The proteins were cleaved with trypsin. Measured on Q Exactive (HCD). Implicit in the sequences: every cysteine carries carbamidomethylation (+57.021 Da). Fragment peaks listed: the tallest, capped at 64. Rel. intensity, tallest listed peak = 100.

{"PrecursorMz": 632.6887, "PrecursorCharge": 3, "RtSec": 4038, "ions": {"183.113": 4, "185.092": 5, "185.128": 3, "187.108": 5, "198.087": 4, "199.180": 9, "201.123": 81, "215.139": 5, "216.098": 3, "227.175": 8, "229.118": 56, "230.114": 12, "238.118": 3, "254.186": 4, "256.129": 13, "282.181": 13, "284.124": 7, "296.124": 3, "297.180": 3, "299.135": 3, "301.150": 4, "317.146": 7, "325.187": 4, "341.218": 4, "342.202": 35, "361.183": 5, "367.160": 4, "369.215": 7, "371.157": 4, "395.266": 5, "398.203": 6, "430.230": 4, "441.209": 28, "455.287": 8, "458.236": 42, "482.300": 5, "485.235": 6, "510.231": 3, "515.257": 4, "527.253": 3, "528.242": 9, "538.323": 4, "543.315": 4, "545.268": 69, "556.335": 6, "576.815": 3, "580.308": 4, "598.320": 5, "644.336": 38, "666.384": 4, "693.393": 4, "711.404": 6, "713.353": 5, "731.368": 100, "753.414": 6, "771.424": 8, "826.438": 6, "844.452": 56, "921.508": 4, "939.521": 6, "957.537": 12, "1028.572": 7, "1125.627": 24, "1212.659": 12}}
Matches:
#1 DILLTQSPAILSVSPGER, probability 99%
Modifications: none | Theoretical neutral mass: 1895.0364 Da | Error: +4.2 ppm | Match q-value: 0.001 | Precursor neutral mass: 1895.044 Da | Specificity: one end was not made by the enzyme | Order taken from the database: D1-I2, G16-R18
Peak assignments:
int SP: 185.092
int AI: 185.128
int SV: 187.108
int QS-H2O: 198.087
int IL-CO: 199.180
a_2: 201.123
int LT: 215.139
int QS: 216.098
int IL: 227.175
b_2: 229.118
int TQ: 230.114
int SPA-H2O: 238.118
int SPA: 256.129
int PAI: 282.181
int PGE: 284.124
int TQS-H2O: 299.135
int TQS: 317.146
b_3: 342.202
y_3: 361.183
int SPAI: 369.215
int SPGE: 371.157
int PAIL: 395.266
int LTQS: 430.230
y_4-NH3: 441.209
b_4: 455.287
y_4: 458.236
int PAILS: 482.300
y_5-H2O: 527.253
y_5-NH3: 528.242
b_5-H2O: 538.323
y_5: 545.268
b_5: 556.335
y_12-NH3^2+: 598.320
y_6: 644.336
b_6-H2O: 666.384
y_7-H2O: 713.353
y_7: 731.368
b_7-H2O: 753.414
b_7: 771.424
y_8-H2O: 826.438
y_8: 844.452
b_9-H2O: 921.508
b_9: 939.521
y_9: 957.537
y_10: 1028.572
y_11: 1125.627
y_12: 1212.659